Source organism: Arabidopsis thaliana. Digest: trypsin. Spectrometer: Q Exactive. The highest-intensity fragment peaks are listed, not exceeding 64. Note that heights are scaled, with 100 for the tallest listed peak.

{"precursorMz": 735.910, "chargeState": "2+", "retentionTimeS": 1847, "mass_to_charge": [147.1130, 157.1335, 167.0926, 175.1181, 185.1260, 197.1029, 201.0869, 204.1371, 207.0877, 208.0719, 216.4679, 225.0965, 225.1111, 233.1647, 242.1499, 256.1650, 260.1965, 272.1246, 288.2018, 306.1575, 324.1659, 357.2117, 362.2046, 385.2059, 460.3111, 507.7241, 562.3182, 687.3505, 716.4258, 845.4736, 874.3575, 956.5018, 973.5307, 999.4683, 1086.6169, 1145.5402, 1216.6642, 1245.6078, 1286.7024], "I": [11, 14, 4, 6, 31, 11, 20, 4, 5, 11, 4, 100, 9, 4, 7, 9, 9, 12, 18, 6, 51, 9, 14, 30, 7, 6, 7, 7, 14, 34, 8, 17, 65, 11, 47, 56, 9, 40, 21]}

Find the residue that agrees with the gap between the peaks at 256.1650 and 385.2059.
Gap: 129.0409 | Match: glutamate (E) | Residue mass: 129.0426

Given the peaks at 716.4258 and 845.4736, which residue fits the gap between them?
The interval measures 129.0478 and matches glutamate (E), residue mass 129.0426.

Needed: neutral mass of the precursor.
1469.805 Da. Working: subtract the proton mass 1.00728 from the m/z, then multiply by 2.

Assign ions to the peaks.
y8 = 973.5307, y9 = 1086.6169, y7 = 845.4736, b2 = 185.1260, b4 = 385.2059, y11 = 1286.7024, int AE = 201.0869, y8-17 = 956.5018, y6 = 716.4258, a2 = 157.1335, int AAE = 272.1246, y1 = 147.1130, a4 = 357.2117, y2 = 260.1965, b3 = 256.1650, int IQ = 242.1499, y4 = 460.3111

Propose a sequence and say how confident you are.
LAAEIQEQQSLLK, 0.99